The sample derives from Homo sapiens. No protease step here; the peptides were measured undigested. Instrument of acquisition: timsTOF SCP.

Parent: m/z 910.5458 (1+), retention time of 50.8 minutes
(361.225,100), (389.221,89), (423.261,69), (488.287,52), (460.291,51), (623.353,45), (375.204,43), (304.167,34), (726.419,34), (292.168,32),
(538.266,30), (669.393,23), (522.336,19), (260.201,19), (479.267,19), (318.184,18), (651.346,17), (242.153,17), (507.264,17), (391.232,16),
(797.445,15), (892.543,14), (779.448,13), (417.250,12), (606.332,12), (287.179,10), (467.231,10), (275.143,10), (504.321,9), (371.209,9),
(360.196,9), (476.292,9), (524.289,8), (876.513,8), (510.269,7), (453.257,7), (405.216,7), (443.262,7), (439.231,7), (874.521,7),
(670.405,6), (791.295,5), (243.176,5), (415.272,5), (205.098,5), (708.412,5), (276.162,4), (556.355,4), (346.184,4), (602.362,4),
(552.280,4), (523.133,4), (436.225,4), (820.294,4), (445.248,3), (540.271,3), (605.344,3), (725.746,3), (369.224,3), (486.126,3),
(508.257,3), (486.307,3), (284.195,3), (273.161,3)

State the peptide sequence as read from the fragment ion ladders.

With m/z 910.5458 and charge 1+, the precursor has a neutral mass of 909.539 Da.

y ladder (C-terminus first), start = water + proton (19.018):
y2 260.201: +241.183 = a gap that fits K + L/I (order open)
y3 423.261: +163.060 = Y
y4 522.336: +99.075 = V
y5 669.393: +147.057 = F
y6 726.419: +57.026 = G
The gap from the last y ion to the whole peptide (MH+) is 184.13, which corresponds to a gap that fits A + L/I (order open)

b ladder from the N-terminus, baseline proton = 1.007:
b ion 242.153: +241.146 = a gap that fits L/I + Q (order open)
b ion 389.221: +147.068 = F
b ion 488.287: +99.066 = V
b ion 651.346: +163.059 = Y
b ion 779.448: +128.102 = K
Going from the last b ion to the whole peptide (MH+ minus water): 113.09 = L/I

Combined: {184.13}GFVYKL. These steps give only the mass of each gap. Read L as L or I.

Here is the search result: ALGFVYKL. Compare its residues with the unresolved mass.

AL accounts for the 184.13 gap (calc. 184.121).
The whole peptide comes to 909.532 Da, against 909.539 measured.

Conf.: secure, 99%
Fragment annotation: 242.15 is b3 | 260.20 is y2 | 304.17 is internal GFV | 318.18 is internal LGF | 361.23 is a4 | 371.21 is b4-H2O | 389.22 is b4 | 391.23 is internal VYK | 417.25 is internal LGFV | 423.26 is y3 | 460.29 is a5 | 467.23 is internal GFVY | 488.29 is b5 | 504.32 is y4-H2O | 522.34 is y4 | 623.35 is a6 | 651.35 is b6 | 669.39 is y5 | 670.41 is y5 isotope | 726.42 is y6 | 779.45 is b7 | 892.54 is p-H2O